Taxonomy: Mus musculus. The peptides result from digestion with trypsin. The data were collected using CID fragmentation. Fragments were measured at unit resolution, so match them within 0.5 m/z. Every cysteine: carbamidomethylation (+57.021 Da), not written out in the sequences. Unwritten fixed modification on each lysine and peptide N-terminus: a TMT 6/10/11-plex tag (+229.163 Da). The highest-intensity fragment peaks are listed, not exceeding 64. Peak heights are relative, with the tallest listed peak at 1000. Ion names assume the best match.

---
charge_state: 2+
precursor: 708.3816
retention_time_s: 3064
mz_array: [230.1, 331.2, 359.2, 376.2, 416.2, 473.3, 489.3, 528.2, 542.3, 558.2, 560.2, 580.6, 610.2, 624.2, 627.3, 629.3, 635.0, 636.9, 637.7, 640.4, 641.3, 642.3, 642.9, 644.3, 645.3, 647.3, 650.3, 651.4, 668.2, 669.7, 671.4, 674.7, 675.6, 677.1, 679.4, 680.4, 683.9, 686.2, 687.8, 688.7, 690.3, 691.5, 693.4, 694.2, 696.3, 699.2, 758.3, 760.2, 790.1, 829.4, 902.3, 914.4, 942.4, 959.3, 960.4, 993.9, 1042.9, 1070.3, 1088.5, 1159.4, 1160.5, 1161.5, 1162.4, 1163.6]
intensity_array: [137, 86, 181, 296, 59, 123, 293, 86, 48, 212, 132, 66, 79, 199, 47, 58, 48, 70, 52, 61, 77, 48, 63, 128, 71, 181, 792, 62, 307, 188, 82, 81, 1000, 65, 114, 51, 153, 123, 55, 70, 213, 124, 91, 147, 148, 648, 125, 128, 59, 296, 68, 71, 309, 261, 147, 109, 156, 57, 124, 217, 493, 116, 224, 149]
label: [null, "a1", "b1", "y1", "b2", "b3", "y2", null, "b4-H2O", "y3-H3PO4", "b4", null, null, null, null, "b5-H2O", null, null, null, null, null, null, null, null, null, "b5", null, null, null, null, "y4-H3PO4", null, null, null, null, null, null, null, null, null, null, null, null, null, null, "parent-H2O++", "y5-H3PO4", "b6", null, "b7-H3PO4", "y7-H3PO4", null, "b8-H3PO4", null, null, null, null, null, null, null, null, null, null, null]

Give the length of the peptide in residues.
The peptide has 9 residues.

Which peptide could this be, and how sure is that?
EGGSSLS(ph)IK
How sure: secure, 98%

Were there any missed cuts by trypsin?
Count: 0.

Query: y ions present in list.
y1 and y2.

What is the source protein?
Insulin receptor (Insr, P15208), residues 1334 to 1342.